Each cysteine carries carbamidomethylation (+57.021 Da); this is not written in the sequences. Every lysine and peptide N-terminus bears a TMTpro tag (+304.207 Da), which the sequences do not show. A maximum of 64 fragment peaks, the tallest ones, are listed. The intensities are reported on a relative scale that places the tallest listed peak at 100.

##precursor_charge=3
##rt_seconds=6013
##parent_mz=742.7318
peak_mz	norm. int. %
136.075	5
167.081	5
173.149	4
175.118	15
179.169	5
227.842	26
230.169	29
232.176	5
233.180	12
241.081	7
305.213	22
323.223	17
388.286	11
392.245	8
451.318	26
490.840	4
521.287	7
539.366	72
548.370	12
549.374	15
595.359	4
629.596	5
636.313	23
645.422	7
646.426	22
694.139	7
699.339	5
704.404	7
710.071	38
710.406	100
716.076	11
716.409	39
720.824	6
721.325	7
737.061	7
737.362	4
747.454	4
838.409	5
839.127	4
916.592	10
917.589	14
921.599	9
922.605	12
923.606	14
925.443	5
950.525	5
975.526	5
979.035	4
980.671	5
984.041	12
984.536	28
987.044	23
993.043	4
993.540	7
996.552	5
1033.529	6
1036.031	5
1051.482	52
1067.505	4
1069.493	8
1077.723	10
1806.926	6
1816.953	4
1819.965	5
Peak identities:
451.318	y1
980.671	y3
490.840	y3(2+)
1077.723	y4
539.366	y4(2+)
392.245	b1
521.287	b2
636.313	b3
737.362	b4
838.409	b5
925.443	b6
1051.482	b8-H3PO4
710.071	prec-H3PO4(3+)
737.061	prec-NH3(3+)
305.213	tag ion
Possible peptides:
- SEDTTSGS(ph)PPKK (95%)
Formula: C74[13C]21H160N17[15N]6O34P
Mass error: -1.2 ppm
Intensity explained: 33%
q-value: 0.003
Protein: Apoptosis inhibitor 5 (API5, Q9BZZ5)
Residues: 457-468
Protein's organism: Homo sapiens
Peptide ends: one end was not made by the enzyme

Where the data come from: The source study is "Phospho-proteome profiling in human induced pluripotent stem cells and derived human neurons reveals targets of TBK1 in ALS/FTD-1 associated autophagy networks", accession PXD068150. Species sampled: Homo sapiens. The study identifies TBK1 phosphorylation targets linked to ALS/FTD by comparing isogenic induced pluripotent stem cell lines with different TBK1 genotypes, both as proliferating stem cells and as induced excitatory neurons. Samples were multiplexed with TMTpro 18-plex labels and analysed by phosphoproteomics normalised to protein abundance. The sample: method: TMTpro 18-plex, Orbitrap HCD MS2. Digestion was done with trypsin. Ions fragmented via HCD.